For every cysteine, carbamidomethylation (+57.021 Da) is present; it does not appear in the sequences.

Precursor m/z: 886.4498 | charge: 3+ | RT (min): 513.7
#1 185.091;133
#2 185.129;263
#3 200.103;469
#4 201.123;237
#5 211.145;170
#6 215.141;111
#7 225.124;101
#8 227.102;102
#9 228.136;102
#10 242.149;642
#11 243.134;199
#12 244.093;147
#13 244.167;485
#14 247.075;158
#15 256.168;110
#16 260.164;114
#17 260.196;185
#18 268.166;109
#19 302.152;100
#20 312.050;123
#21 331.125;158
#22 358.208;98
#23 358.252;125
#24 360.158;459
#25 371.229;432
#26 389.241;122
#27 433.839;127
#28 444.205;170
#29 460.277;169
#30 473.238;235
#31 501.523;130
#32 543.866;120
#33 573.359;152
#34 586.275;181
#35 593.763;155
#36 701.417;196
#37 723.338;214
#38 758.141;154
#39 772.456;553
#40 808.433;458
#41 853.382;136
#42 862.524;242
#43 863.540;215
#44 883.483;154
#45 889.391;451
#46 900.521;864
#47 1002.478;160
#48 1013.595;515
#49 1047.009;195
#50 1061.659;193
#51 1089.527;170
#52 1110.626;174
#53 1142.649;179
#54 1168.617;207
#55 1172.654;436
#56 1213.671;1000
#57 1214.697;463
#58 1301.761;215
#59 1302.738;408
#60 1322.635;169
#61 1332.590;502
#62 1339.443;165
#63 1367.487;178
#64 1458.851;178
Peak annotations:
m/z 260.20: y2 +LK
m/z 389.24: y3 +E
m/z 460.28: y4 +A
m/z 573.36: y5 +I
m/z 701.42: y6 +Q
m/z 772.46: y7 +A
m/z 900.52: y8 +Q
m/z 1013.60: y9 +L
m/z 1142.65: y10 +E
m/z 1213.67: y11 +A
m/z 371.23: y3-H2O
m/z 883.48: y8-NH3
m/z 593.76: b11-NH3++
m/z 331.13: internal SDQ
m/z 444.21: internal LSDQ
Plausible peptides:
1. [Acetyl]-KLEGDSTDLSDQIAELQAQIAELK | fairly high
Formula: C113H189N29O44; Matched intensity: 31%; Protein match: Myosin-9 (MYH9, P35579); Location: 1052-1075; Organism: Homo sapiens; Residues whose order the peaks leave open: K1-I13, L23-K24

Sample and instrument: Sample from Homo sapiens. Enzyme: trypsin. For these spectra the fragmentation method was HCD.